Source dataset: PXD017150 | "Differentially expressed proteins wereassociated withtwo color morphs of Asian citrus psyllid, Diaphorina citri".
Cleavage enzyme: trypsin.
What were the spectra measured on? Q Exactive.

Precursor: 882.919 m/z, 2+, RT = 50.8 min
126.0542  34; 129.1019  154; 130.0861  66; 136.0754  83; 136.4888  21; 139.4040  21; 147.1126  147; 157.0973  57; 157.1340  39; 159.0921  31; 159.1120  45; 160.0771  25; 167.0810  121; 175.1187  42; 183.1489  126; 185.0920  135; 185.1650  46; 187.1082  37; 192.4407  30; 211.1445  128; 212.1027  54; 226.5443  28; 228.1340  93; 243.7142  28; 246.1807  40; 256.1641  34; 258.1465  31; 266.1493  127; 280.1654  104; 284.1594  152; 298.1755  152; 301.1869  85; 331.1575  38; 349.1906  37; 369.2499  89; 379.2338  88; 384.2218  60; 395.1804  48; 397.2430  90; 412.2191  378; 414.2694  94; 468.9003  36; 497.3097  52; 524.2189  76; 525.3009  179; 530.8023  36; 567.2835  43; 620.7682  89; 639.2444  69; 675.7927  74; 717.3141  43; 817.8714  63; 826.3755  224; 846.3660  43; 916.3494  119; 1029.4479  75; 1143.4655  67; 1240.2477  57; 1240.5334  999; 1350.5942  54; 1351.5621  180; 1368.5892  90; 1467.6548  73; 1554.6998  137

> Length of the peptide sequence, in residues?
The peptide has 15 residues.

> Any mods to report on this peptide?
Yes, the peptide carries methylthio (MMTS) blocking on C13.

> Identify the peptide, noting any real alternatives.
IPSVQPNINYDEC[Methylthio]VK, near certain

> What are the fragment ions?
129.1019 [y1-H2O]; 130.0861 [y1-NH3]; 136.0754 [immonium Y]; 147.1126 [y1]; 157.0973 [int PS-CO]; 159.1120 [int SV-CO]; 167.0810 [int PS-H2O]; 183.1489 [a2]; 185.0920 [int PS]; 187.1082 [int SV]; 211.1445 [b2]; 212.1027 [int PN]; 228.1340 [int VQ]; 246.1807 [y2]; 266.1493 [int PSV-H2O]; 280.1654 [b3-H2O]; 284.1594 [int PSV]; 298.1755 [b3]; 369.2499 [a4]; 379.2338 [b4-H2O]; 395.1804 [y3]; 397.2430 [b4]; 412.2191 [int PSVQ]; 497.3097 [a5]; 524.2189 [y4]; 525.3009 [b5]; 620.7682 [y10++]; 639.2444 [y5]; 675.7927 [y11-H2O++]; 717.3141 [int PNINYD]; 817.8714 [y14-NH3++]; 826.3755 [y14++]; 916.3494 [y7]; 1029.4479 [y8]; 1143.4655 [y9]; 1240.5334 [y10]; 1350.5942 [y11-H2O]; 1351.5621 [y11-NH3]; 1368.5892 [y11]; 1467.6548 [y12]; 1554.6998 [y13]

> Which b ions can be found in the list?
b2, b3, b4 and b5.